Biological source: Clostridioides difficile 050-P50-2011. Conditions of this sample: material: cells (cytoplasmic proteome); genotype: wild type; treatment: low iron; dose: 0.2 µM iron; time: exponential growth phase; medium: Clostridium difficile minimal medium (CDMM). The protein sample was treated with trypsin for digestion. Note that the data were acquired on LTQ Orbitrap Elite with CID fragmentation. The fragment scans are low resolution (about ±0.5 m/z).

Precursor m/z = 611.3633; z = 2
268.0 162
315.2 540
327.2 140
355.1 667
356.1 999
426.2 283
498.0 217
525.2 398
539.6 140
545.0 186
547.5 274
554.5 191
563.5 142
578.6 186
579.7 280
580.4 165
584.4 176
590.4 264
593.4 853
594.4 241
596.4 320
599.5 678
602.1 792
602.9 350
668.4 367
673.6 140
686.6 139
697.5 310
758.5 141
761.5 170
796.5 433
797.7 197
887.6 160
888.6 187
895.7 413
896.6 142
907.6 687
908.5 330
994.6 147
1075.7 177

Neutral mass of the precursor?
Take the m/z, subtract 1.00728, multiply what remains by 2, and you get 1220.712 Da.

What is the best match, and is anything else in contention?
1. GAVVVQE[+14.0157]PIPAK (confidence 90%)

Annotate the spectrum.
602.1 prec-H2O^2, 907.6 b9, 315.2 y3, 796.5 y7, 895.7 y8, 525.2 y5, 668.4 y6, 908.5 b9 iso1, 697.5 b7, 426.2 b5, 547.5 y10^2, 498.0 y9^2, 554.5 b6, 1075.7 b11, 994.6 y9, 896.6 y8 iso1, 327.2 b4

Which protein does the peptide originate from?
P-type Ca(2+) transporter (BN1095_260025, A0A069A961), residues 200 to 211; it is shared, with other genes numbering 3.

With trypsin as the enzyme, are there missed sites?
There are none.

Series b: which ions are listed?
b4, b5, b6, b7, b9 and b11.

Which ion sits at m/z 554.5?
m/z 554.5 is assigned as b6, that is, the first 6 residues (GAVVVQ), charge 1+.